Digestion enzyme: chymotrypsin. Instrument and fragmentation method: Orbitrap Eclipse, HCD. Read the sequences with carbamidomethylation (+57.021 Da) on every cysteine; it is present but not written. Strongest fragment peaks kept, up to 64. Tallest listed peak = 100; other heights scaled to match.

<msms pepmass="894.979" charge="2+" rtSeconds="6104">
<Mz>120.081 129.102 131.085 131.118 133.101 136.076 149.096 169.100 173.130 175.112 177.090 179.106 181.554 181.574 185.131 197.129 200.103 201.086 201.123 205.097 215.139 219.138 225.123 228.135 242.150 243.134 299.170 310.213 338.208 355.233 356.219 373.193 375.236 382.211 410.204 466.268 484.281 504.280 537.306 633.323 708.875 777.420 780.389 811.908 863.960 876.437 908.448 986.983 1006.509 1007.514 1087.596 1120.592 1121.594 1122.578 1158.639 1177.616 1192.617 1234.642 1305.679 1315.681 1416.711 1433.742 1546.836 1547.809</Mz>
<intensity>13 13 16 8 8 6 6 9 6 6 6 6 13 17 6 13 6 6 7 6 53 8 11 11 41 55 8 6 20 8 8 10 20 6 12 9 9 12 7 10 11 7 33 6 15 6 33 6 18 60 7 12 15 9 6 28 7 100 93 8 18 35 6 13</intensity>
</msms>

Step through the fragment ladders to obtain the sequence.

The neutral mass is 1787.943 Da for the 2+ precursor at m/z 894.979.

Here is the y series, read from the C-terminus and starting from water plus a proton (19.018):
y? 375.236: +356.218 = a gap (residues unknown)
y? 504.280: +129.044 = E
y? 633.323: +129.043 = E
y? 780.389: +147.066 = F
y? 908.448: +128.059 = Q
y? 1007.514: +99.066 = V
y? 1120.592: +113.078 = L/I
y? 1177.616: +57.024 = G
y? 1234.642: +57.026 = G
y? 1305.679: +71.037 = A
y? 1433.742: +128.063 = Q
y? 1546.836: +113.094 = L/I
Step from the last y ion to MH+: 242.11 = a gap that may be E + L/I, or N + Q (this step gives no order)

b ions in order from the N-terminus, measured from a proton (1.007):
b2 243.134: +242.127 = a gap that may be E + L/I, or K + N (this step gives no order)
b3 356.219: +113.085 = L/I
b4 484.281: +128.062 = Q

So far the sequence reads <242.127>LQAGGLVQFEE<356.218>, with masses in place of the unread parts. Any L could be I.

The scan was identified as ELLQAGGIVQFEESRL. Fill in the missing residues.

Gap 242.127 -> EL (242.127)
Gap 356.218 -> SRL (356.217)
Total: 1787.942 Da calculated, 1787.943 Da from the precursor.

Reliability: high, 99%
Assignments:
1234.642: y11
1305.679: y12
1007.514: y8
243.134: b2
215.139: a2
242.150: LQ internal
1433.742: y13
908.448: y7
780.389: y6
1177.616: y10
338.208: b3-H2O
375.236: y3
1416.711: y13-NH3
1121.594: y9 isotope
120.081: immonium F
504.280: y4
1120.592: y9
225.123: b2-H2O
228.135: VQ internal
633.323: y5
484.281: b4
466.268: b4-H2O
355.233: LLQ internal
356.219: b3
299.170: AGGI internal
537.306: b5-H2O
200.103: QA internal
1546.836: y14